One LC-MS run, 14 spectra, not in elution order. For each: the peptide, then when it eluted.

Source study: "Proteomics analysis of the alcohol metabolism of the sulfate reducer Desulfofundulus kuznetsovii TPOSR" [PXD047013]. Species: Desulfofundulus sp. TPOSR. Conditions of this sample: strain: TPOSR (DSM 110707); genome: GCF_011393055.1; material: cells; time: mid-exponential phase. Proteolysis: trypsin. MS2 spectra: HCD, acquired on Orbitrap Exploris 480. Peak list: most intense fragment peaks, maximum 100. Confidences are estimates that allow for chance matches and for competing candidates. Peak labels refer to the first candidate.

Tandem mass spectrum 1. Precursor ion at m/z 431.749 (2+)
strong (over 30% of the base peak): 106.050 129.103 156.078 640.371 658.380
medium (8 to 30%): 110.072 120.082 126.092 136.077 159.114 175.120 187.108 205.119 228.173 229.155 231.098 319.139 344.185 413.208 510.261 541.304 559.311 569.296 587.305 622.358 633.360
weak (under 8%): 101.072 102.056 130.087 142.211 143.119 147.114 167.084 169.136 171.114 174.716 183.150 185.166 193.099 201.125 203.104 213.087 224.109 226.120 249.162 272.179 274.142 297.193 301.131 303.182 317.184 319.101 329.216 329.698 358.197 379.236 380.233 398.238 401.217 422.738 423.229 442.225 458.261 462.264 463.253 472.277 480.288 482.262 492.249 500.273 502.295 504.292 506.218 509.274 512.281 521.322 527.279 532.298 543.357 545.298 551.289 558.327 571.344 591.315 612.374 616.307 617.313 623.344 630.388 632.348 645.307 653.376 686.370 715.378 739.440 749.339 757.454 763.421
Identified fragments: immonium E 102.06, y1 106.05, y2-H2O 187.11, y2 205.12, b2 228.17, y3-H2O 274.14, b3 329.22, b6^2+ 329.70, TEL internal 344.19, precursor-H2O^2+ 422.74, precursor-NH3^2+ 423.23, b4 458.26, KTEL internal 472.28, b5 571.34, y6-H2O 617.31, a6 630.39, b6-H2O 640.37, b6 658.38, b7-H2O 739.44, b7 757.45, y7 763.42
Peptide candidates:
1. VKTELSVS (very high)
RT (min): 13.3

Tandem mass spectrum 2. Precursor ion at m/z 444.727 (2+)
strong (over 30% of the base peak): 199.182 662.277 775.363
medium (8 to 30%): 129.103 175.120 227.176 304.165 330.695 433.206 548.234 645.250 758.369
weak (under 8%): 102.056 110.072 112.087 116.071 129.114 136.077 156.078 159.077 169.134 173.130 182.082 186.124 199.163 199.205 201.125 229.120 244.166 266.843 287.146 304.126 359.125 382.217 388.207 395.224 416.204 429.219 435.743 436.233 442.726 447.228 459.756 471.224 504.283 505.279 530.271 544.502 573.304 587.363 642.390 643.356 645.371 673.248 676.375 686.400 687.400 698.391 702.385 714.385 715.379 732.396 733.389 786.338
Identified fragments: immonium E 102.06, immonium R-NH3 112.09, immonium R 129.11, y1 175.12, a2 199.18, b2 227.18, y2 304.17, y3 433.21, y4 548.23, y5-NH3 645.25, y5 662.28, y6 775.36
Peptide candidates:
1. LLNDEER (very high)
RT (min): 10.6

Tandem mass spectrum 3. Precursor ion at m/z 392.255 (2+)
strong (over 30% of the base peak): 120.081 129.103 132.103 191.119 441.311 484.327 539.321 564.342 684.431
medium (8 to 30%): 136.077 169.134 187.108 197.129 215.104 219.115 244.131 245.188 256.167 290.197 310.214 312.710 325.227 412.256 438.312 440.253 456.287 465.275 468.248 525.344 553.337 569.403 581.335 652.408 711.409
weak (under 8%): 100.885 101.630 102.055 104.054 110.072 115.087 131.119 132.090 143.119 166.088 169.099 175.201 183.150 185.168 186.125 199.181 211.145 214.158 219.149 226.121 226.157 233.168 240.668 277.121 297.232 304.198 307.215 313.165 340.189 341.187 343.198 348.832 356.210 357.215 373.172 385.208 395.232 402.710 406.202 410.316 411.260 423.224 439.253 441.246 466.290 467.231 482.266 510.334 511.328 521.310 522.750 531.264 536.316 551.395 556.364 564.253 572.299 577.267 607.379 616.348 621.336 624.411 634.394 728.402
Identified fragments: y1 132.10, a2 187.11, b2 215.10, y2 245.19, PVL internal 310.21, KPV internal 325.23, b3 343.20, a4 412.26, b4-NH3 423.22, KPVL internal 438.31, b4 440.25, y4 441.31, a5 511.33, b5-H2O 521.31, b5 539.32, y5 569.40, a6 624.41, b6-H2O 634.39, b6 652.41, y6 684.43
Peptide candidates:
1. VDKPVLL (very high)
RT (min): 22.7

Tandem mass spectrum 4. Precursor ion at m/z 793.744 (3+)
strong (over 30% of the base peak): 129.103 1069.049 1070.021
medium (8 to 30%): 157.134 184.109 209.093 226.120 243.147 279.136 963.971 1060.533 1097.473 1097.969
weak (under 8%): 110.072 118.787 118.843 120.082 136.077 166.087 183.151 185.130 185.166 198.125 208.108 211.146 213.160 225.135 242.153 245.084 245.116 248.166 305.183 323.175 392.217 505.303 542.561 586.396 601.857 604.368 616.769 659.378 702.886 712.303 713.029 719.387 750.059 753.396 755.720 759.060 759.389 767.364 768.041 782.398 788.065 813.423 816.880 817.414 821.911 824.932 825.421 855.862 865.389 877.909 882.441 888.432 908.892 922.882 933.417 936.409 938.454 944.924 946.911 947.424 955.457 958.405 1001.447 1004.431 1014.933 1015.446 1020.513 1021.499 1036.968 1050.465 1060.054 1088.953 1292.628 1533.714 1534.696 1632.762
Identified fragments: y1-H2O 129.10, immonium Y 136.08, b2-H2O 225.14, b2-NH3 226.12, b2 243.15, y2 248.17, y3 305.18, b3-NH3 323.18, y4 392.22, y5 505.30, y11^2+ 601.86, y6 604.37, y12^2+ 659.38, y13^2+ 702.89, y19^3+ 713.03, y7 719.39, precursor-NH3^3+ 788.07, b14-H2O^2+ 821.91, y15^2+ 824.93, y16^2+ 882.44, b15^2+ 888.43, y17-NH3^2+ 955.46, b8-NH3 958.41, y17^2+ 963.97, y18^2+ 1020.51, y19-H2O^2+ 1060.05, y19-NH3^2+ 1060.53, y19^2+ 1069.05
Peptide candidates:
1. NKPIYDEDSDRTLLDVISGTK (very high)
RT (min): 32.9

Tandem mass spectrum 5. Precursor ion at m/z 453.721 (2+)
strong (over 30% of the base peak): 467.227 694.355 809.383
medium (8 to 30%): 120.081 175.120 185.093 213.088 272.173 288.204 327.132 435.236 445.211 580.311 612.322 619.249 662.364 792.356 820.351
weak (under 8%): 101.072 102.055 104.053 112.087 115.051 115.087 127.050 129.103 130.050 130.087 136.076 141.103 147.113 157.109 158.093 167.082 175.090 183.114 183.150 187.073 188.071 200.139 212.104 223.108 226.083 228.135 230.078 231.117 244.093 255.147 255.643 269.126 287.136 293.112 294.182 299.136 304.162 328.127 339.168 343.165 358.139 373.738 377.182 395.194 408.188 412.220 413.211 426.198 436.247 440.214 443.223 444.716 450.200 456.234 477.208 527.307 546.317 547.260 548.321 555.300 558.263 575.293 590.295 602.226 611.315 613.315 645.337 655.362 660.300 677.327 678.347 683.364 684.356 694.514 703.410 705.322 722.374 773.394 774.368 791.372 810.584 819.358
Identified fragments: immonium E 102.06, immonium R-NH3 112.09, immonium Y 136.08, y1-H2O 157.11, y1-NH3 158.09, y1 175.12, a2 185.09, NI-CO internal 200.14, b2 213.09, NI internal 228.14, DN internal 230.08, y2-NH3 287.14, YE internal 293.11, a3 299.14, y2 304.16, b3 327.13, y5-NH3^2+ 339.17, DNI internal 343.17, a4 412.22, b4 440.21, precursor-H2O^2+ 444.72, precursor-NH3^2+ 445.21, y3-NH3 450.20, y3 467.23, y4 580.31, y5-NH3 677.33, y5 694.36, y6-H2O 791.37, y6-NH3 792.36, y6 809.38
Peptide candidates:
1. PDNIYER (very high)
RT (min): 13.0

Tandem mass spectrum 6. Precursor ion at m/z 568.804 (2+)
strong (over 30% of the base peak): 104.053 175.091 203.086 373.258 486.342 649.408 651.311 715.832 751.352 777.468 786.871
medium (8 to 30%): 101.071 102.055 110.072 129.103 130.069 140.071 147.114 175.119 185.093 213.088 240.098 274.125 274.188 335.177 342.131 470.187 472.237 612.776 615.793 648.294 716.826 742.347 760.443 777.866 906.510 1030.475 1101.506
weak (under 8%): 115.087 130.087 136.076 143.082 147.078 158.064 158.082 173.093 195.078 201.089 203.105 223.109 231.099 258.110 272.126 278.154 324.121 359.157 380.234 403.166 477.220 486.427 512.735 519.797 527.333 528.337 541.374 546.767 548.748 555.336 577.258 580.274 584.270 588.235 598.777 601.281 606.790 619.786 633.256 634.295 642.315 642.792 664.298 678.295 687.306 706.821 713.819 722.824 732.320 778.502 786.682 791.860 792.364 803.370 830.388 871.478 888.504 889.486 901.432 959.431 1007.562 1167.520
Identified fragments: immonium Q 101.07, a1 102.06, immonium Y 136.08, y1 175.12, a2 203.11, b2-H2O 213.09, b2 231.10, y2 274.19, b3-H2O 342.13, TEQ internal 359.16, y3 373.26, b4-H2O 470.19, y4 486.34, b5-H2O 633.26, y5 649.41, y6-NH3 760.44, y6 777.47, y7-H2O 888.50, y7-NH3 889.49, y7 906.51, y8 1007.56
Peptide candidates:
1. ETEQYLVVR (very high)
RT (min): 21.2

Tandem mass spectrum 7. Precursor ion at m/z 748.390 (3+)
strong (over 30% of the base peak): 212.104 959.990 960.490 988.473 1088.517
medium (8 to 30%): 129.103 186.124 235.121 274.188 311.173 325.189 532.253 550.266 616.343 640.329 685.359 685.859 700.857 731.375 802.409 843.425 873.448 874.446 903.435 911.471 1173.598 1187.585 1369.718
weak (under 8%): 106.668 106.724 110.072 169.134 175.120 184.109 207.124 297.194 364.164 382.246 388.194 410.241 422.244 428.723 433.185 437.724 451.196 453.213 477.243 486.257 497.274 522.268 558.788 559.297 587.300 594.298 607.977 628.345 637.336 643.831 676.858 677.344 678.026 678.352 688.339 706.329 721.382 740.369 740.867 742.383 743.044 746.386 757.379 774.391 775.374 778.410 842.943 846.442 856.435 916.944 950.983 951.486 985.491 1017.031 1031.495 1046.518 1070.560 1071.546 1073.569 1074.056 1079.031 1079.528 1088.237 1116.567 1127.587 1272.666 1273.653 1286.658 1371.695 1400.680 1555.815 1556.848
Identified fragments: immonium H 110.07, y1 175.12, a2 184.11, GK internal 186.12, PH-CO internal 207.12, b2 212.10, PH internal 235.12, y2 274.19, a3 297.19, b3 325.19, PHE internal 364.16, PVGK internal 382.25, b7^2+ 388.19, b4 422.24, b8-H2O^2+ 428.72, b8^2+ 437.72, PHES internal 451.20, HESV internal 453.21, b9-H2O^2+ 477.24, b9^2+ 486.26, PVGKD internal 497.27, y10-NH3^2+ 550.27, y10^2+ 558.79, b5 559.30, y11^2+ 587.30, y5 616.34, b12^2+ 628.35, y18^3+ 640.33, b13-H2O^2+ 676.86, b13-NH3^2+ 677.34, y19^3+ 678.03, y13^2+ 685.36, b13^2+ 685.86, b6 688.34, b14^2+ 721.38, y6 731.38, precursor-H2O^3+ 742.38, b7 775.37, y15^2+ 778.41, y7 802.41, y16^2+ 842.94, b8-H2O 856.44, y8 873.45, b8 874.45, y17^2+ 911.47, y18-H2O^2+ 950.98, y18-NH3^2+ 951.49, y18^2+ 959.99, y18^2+ isotope 960.49, b19^2+ 985.49, y9 988.47, b10 1070.56, y20^2+ 1073.57, y10 1116.57, b11 1127.59, y11 1173.60, y12 1272.67, y13 1369.72, y15 1555.82
Peptide candidates:
1. PNIPHESVPVGKDAADNVEVR (very high)
RT (min): 23.1

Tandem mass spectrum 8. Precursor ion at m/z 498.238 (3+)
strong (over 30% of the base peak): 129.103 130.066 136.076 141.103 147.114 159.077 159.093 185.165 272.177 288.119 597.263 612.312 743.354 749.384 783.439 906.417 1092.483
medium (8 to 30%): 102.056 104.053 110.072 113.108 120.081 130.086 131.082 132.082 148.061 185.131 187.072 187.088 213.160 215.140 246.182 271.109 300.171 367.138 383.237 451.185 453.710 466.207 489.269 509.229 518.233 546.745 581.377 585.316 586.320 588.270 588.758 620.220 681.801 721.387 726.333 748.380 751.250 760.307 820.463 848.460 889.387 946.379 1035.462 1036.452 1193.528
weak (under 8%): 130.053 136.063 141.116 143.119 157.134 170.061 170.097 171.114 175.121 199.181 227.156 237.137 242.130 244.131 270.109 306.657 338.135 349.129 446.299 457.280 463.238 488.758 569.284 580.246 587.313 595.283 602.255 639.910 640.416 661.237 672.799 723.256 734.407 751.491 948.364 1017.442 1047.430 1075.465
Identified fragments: immonium E 102.06, immonium M 104.05, immonium H 110.07, y1-H2O 129.10, y1-NH3 130.09, TG-CO internal 131.08, immonium Y 136.08, y1 147.11, TG internal 159.08, immonium W 159.09, GE internal 187.07, HV internal 237.14, y2 246.18, TGE-H2O internal 270.11, a2 272.18, TGE internal 288.12, b2 300.17, y5^2+ 306.66, DNH internal 367.14, y3 383.24, TGEY internal 451.19, y7^2+ 453.71, DNHV internal 466.21, y8-H2O^2+ 509.23, y8^2+ 518.23, y9^2+ 546.75, y10-NH3^2+ 588.76, y5-NH3 595.28, y10^2+ 597.26, y5 612.31, y11-NH3^2+ 681.80, y6-NH3 726.33, y6 743.35, y7-NH3 889.39, y7 906.42, y8-H2O 1017.44, y8 1035.46, y9-NH3 1075.47, y9 1092.48, y10 1193.53
Peptide candidates:
1. IWTGEYMDNHVK (very high)
RT (min): 20.9

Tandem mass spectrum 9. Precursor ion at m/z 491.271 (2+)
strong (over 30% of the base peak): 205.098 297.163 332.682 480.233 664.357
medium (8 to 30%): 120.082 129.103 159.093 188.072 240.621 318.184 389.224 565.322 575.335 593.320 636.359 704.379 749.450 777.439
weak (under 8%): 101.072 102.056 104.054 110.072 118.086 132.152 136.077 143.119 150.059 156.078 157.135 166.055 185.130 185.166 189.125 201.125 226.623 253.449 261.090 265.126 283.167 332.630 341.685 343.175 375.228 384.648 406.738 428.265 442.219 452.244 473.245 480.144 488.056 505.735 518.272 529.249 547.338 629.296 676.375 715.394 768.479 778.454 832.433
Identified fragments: immonium E 102.06, immonium H 110.07, IA-CO internal 157.14, immonium W 159.09, IA internal 185.13, y1 205.10, b4^2+ 240.62, b5^2+ 297.16, y2 318.18, b6^2+ 332.68, b3 343.18, y3 389.22, b4 480.23, a5 565.32, b5 593.32, a6 636.36, b6 664.36, a7 749.45, b7 777.44
Peptide candidates:
1. RGEHIALW (very high)
RT (min): 24.5

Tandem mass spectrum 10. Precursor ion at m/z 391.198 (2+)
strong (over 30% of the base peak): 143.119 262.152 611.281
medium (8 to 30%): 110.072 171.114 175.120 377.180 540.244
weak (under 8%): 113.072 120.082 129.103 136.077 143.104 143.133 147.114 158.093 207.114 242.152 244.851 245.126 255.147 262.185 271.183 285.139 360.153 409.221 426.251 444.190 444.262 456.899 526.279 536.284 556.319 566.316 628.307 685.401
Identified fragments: immonium Y 136.08, a2 143.12, y1-NH3 158.09, b2 171.11, y1 175.12, b3 242.15, y2-NH3 245.13, y2 262.15, y3-NH3 360.15, y3 377.18, y4 540.24, y5 611.28
Peptide candidates:
1. GIAYDSR (very high)
RT (min): 10.9

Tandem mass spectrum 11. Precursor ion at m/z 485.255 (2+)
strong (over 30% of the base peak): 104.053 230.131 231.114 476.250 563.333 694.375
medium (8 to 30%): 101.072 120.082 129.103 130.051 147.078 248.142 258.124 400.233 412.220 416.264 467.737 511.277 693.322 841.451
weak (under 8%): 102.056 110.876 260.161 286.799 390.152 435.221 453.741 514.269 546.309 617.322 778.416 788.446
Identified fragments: a1 101.07, immonium M 104.05, immonium F 120.08, y1-NH3 130.05, y1 147.08, a2 248.14, b2-H2O 258.12, y2 260.16, b3-NH3 390.15, b6^2+ 412.22, y3 416.26, MFR internal 435.22, precursor-H2O^2+ 476.25, y4-NH3 546.31, y4 563.33, b5-NH3 693.32, y5 694.38, y6 841.45
Peptide candidates:
1. QFMFRLQ (very high)
RT (min): 32.4

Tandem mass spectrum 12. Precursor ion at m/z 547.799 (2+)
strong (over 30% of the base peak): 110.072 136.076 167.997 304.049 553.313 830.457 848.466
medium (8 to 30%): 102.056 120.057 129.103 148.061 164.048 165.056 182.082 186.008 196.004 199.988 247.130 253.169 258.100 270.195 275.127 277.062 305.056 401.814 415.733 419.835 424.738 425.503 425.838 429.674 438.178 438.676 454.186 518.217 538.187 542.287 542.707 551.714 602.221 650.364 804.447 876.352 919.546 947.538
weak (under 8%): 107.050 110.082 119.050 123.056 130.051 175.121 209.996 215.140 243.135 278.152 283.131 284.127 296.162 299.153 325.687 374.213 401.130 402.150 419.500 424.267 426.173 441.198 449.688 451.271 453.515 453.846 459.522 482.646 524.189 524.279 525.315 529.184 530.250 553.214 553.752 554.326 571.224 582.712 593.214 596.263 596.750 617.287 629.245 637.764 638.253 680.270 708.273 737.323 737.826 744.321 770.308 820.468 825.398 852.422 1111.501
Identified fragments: immonium E 102.06, y1-H2O 130.05, y1 148.06, y2 247.13, b2-NH3 253.17, b2 270.20, PPT-H2O internal 278.15, PGE internal 284.13, PPT internal 296.16, b6^2+ 325.69, b7^2+ 374.21, b8-H2O^2+ 415.73, b4 424.27, b8^2+ 424.74, y5-H2O 524.28, a5 525.32, y5 542.29, b5 553.31, b6 650.36, a8 820.47, y8 825.40, b8-H2O 830.46, b8 848.47, a9 919.55, b9 947.54
Peptide candidates:
1. LRPGEPPTVE (very high)
RT (min): 15.0

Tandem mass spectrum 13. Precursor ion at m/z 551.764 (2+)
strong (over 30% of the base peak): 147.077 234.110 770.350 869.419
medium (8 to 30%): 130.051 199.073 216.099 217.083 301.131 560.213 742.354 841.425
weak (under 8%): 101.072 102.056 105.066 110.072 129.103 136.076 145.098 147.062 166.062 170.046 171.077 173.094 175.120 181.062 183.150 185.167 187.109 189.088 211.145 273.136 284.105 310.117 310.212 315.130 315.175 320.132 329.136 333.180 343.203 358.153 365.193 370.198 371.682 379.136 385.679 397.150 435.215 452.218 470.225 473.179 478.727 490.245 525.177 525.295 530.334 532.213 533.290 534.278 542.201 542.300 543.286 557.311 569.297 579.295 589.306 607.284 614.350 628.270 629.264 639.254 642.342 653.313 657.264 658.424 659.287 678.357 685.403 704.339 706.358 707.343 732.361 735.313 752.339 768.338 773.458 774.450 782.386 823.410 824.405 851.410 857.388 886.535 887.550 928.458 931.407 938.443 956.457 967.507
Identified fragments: immonium Q 101.07, immonium H 110.07, y1-NH3 130.05, immonium Y 136.08, y1 147.08, PL-CO internal 183.15, VS internal 187.11, PL internal 211.15, y2-H2O 216.10, y2-NH3 217.08, y2 234.11, a2 273.14, b2 301.13, HGD internal 310.12, PLV internal 310.21, b6-H2O^2+ 320.13, b6^2+ 329.14, y3 333.18, b3 358.15, b7^2+ 385.68, HGDS internal 397.15, b8^2+ 435.22, b4 473.18, b9^2+ 478.73, b5-H2O 542.20, b5 560.21, b6-H2O 639.25, b6 657.26, a7 742.35, b7-H2O 752.34, b7 770.35, a8 841.43, b8-H2O 851.41, b8 869.42, a9 928.46, b9-H2O 938.44, b9 956.46
Peptide candidates:
1. YHGDSPLVSQ (very high)
RT (min): 14.5

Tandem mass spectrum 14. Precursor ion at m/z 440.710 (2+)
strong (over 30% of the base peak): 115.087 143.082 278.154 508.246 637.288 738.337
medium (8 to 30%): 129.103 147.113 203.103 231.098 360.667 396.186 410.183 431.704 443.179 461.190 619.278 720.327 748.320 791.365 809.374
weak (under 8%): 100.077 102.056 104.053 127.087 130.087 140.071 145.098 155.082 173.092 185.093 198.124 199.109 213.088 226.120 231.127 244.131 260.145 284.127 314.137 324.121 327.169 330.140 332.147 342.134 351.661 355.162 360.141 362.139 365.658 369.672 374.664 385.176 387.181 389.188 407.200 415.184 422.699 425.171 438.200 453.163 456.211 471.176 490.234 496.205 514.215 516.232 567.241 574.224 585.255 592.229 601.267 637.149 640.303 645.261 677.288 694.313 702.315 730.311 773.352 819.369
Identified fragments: immonium E 102.06, immonium M 104.05, a2 115.09, y1-H2O 129.10, y1-NH3 130.09, b2 143.08, AT-CO internal 145.10, y1 147.11, AT-H2O internal 155.08, AT internal 173.09, TE-CO internal 203.10, TE-H2O internal 213.09, b3-H2O 226.12, TE internal 231.10, b3 244.13, y2-H2O 260.15, y2 278.15, TET-H2O internal 314.14, TET internal 332.15, ETE-H2O internal 342.13, b4-H2O 355.16, ETE internal 360.14, y6-H2O^2+ 360.67, TEM internal 362.14, y6^2+ 369.67, y3-H2O 389.19, y7-H2O^2+ 396.19, y3 407.20, precursor-H2O^2+ 431.70, b5-H2O 456.21, TETE internal 461.19, y4-H2O 490.23, y4 508.25, b6-H2O 585.26, y5-H2O 619.28, y5 637.29, y6-H2O 720.33, y6 738.34, y7-H2O 791.37, y7 809.37
Peptide candidates:
1. AATETEMK (very high)
RT (min): 7.1